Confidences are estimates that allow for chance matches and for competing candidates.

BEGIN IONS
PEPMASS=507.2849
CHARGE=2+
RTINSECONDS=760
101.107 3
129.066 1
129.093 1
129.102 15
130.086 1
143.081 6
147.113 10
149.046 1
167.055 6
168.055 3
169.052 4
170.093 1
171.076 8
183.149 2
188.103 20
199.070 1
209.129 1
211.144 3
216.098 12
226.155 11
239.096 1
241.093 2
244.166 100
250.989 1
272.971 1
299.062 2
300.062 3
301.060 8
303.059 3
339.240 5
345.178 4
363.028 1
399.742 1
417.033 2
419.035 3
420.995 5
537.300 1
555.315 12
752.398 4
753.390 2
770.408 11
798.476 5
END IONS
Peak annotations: 147.11: y1 | 244.17: y2 | 798.48: y7 | 399.74: y7++ | 216.10: b2 | 770.41: b7 | 129.10: y1-H2O | 130.09: y1-NH3 | 226.16: y2-H2O | 199.07: b2-NH3 | 537.30: b5-NH3 | 752.40: b7-H2O | 753.39: b7-NH3 | 188.10: a2 | 183.15: int. PL-CO | 211.14: int. PL | 339.24: int. PLK | 345.18: int. KTD | 555.32: int. PLKTD | 101.11: imm(K)
Putative peptide: NTPLKTDPK
Conf.: 90%
Close rivals: -
Modified residues: none | Formula: C44H76N12O15 | Precursor mass error: -0.1 ppm | Cleavages seen: 3 of 8 | Measured neutral mass: 1012.555 Da

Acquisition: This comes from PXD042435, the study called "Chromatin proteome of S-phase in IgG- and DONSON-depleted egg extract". organism=Xenopus laevis. The sample: material: egg extract replicating chromatin; fraction: band 06. Proteolysis: trypsin. Recorded on Orbitrap Fusion Lumos.